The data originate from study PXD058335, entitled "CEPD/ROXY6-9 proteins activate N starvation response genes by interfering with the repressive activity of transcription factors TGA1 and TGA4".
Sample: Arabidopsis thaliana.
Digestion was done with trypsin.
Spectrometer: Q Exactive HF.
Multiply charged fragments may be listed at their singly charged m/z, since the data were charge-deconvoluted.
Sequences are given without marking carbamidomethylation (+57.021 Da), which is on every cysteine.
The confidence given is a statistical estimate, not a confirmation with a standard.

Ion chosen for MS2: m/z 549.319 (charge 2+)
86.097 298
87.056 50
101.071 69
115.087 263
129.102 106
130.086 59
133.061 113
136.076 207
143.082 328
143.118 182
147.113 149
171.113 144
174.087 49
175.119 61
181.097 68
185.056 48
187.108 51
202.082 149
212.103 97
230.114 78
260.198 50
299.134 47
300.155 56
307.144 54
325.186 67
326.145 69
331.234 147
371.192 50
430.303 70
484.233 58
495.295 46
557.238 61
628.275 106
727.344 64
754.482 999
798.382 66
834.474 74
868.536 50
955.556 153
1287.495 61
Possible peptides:
1. AASNPNLVALK (prob. 50%)
2. AASNPNIVALK (prob. 50%)
Leucine and isoleucine cannot be told apart here.
Measured neutral mass: 1096.623 Da
Fragment assignments (first sequence):
m/z 86.097: imm. L/I
m/z 87.056: imm. N
m/z 115.087: a2+
m/z 129.102: y1-H2O+
m/z 130.086: y1-NH3+
m/z 143.082: b2+
m/z 143.118: internal VA-CO
m/z 147.113: y1+
m/z 171.113: internal VA
m/z 174.087: internal SN-CO
m/z 202.082: internal SN
m/z 212.103: b3-H2O+
m/z 230.114: b3+
m/z 260.198: y2+
m/z 299.134: internal SNP
m/z 325.186: internal PNL
m/z 326.145: b4-H2O+
m/z 331.234: y3+
m/z 430.303: y4+
m/z 495.295: internal PNLVA
m/z 754.482: y7+
m/z 955.556: y9+